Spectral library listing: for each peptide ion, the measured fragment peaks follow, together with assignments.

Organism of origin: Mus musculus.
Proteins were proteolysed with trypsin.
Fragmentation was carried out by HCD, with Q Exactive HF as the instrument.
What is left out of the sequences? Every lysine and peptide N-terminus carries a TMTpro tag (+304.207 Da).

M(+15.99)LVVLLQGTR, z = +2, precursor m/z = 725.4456
110.072=3
120.081=2
136.076=2
158.093=3 "y1-NH3+"
175.120=10 "y1+"
230.171=6
233.181=2
259.141=2 "y2-NH3+"
276.217=3
305.215=5 "cleaved tag"
316.162=2 "y3-NH3+"
333.189=3 "y3+"
388.253=4
418.300=2
444.221=2 "y4-NH3+"
447.327=3
451.321=4
452.250=3 "b1+"
461.248=2 "y4+"
490.333=6
501.338=3 "b2-CH4SO+"
543.258=3
565.337=2 "b2+"
574.333=2 "y5+"
600.406=6 "b3-CH4SO+"
628.343=3
644.391=4
658.407=14
664.406=3 "b3+"
687.418=3 "y6+"
692.945=4
693.446=100 "prec-CH4SO++"
699.476=8 "b4-CH4SO+"
717.934=4
727.413=2
730.907=2
742.425=2
755.444=2
763.474=3 "b4+"
786.486=4 "y7+"
812.560=5 "b5-CH4SO+"
841.493=2
876.561=3 "b5+"
885.555=5 "y8+"
925.644=2 "b6-CH4SO+"
998.639=9 "y9+"
1081.675=4
1156.719=6 "b8-H2O+"
1158.678=2
1211.735=2
1212.733=3
1213.741=4
1223.750=6
1224.748=14
1225.749=17
1227.758=7
1228.759=28
1229.762=33
1230.766=46
1256.752=2
1257.760=2 "b9-H2O+"
1259.763=2
1292.755=3
1294.762=3
Match probability: 99%

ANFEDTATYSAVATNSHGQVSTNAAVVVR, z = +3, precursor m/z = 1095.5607
110.072=27 "immonium H"
136.076=27 "immonium Y"
175.120=21 "y1+"
274.188=10 "y2+"
334.141=15
355.722=7
373.257=16 "y3+"
376.252=17 "b1+"
441.222=8
451.322=5
472.326=9 "y4+"
482.740=17
490.296=16 "b2+"
491.745=33
518.259=33
527.264=4
543.364=5 "y5+"
559.778=12
568.783=28
577.788=34
609.372=8 "a3+"
614.400=11 "y6+"
637.366=12 "b3+"
650.315=25
669.370=31 "y13++"
684.826=17
693.832=14
712.887=4 "y14++"
720.345=5
728.445=5 "y7+"
766.408=21 "b4+"
820.432=8 "y16++"
829.494=15 "y8+"
855.951=11 "y17++"
880.432=7
881.434=35 "b5+"
916.524=62 "y9+"
982.484=23 "b6+"
1015.592=42 "y10+"
1053.521=46 "b7+"
1071.510=8 "b18++"
1083.880=11
1089.884=14 "prec-NH3+++"
1135.542=8 "b19++"
1136.559=29 "b8-H2O+"
1143.652=27 "y11+"
1154.571=24 "b8+"
1200.674=100 "y12+"
1299.620=9 "b9-H2O+"
1317.630=11 "b9+"
1337.734=35 "y13+"
1404.663=10 "b10+"
1422.875=5
1424.763=21 "y14+"
1457.691=8 "b11-H2O+"
1475.698=9 "b11+"
1538.806=20 "y15+"
1562.759=8
1574.771=15 "b12+"
1639.857=26 "y16+"
1645.805=8 "b13+"
1710.892=35 "y17+"
1809.958=11 "y18+"
2131.091=9 "y21+"
Match probability: 99%

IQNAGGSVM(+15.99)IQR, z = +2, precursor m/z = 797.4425
175.120=17 "y1+"
229.130=5
230.171=19
233.181=4
286.151=6 "y2-NH3+"
305.215=20 "cleaved tag"
388.289=3
390.304=18 "a1+"
392.247=6
399.236=3 "y3-NH3+"
416.262=6 "y3+"
418.299=26 "b1+"
442.242=3
451.321=10
463.285=4
499.300=4 "y4-CH4SO+"
546.359=8 "b2+"
582.360=3
610.354=4
636.402=4
660.402=10 "b3+"
693.424=7
722.917=3
731.440=8 "b4+"
737.412=7
739.398=9
756.929=5
764.940=3
765.442=100 "prec-CH4SO++"
788.466=3 "b5+"
789.930=3
799.444=10 "y8-CH4SO+"
845.484=3 "b6+"
856.487=6
870.482=9 "y9-CH4SO+"
902.461=5
914.504=3 "b7-H2O+"
932.515=8 "b7+"
984.525=12 "y10-CH4SO+"
1003.590=8 "a8+"
1031.585=5 "b8+"
1095.557=7
1112.584=25 "y11-CH4SO+"
1114.623=5 "b9-CH4SO+"
1144.562=4
1176.581=3 "y11+"
1225.667=5
1300.712=10
1351.714=4
1355.723=5
1356.733=5
1357.733=7
1367.743=6
1368.740=22
1372.750=29
1373.753=36
1374.757=52
1421.732=3
1432.727=5
1433.734=6
1435.732=4
1436.739=8
1437.746=14
1438.753=14
Match probability: 99%